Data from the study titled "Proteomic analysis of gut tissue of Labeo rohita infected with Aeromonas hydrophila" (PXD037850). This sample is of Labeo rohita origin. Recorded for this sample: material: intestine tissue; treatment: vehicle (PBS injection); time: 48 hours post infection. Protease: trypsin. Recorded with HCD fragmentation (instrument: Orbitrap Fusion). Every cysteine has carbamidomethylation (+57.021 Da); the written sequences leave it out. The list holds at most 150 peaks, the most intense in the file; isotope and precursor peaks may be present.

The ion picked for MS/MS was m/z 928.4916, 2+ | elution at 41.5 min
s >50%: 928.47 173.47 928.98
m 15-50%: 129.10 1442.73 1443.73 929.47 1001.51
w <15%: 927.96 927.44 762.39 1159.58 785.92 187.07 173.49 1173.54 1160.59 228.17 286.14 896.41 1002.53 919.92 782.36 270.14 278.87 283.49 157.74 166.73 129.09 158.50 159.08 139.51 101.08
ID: DAVKPSVSAPAAPVASSSSK
Estimated probability: 90%
PTMs: none | Chemical formula: C79H134N22O29 | Calculated monoisotopic mass: 1854.9687 Da | Observed mass: 1854.969 Da
Identified fragments:
- y1-H2O, 129.10
- y16, 1442.73
- y16 isotope, 1443.73
- y11, 1001.51
- y8, 762.39
- y13, 1159.58
- y17++, 785.92
- b2, 187.07
- b3, 286.14
- a2, 159.08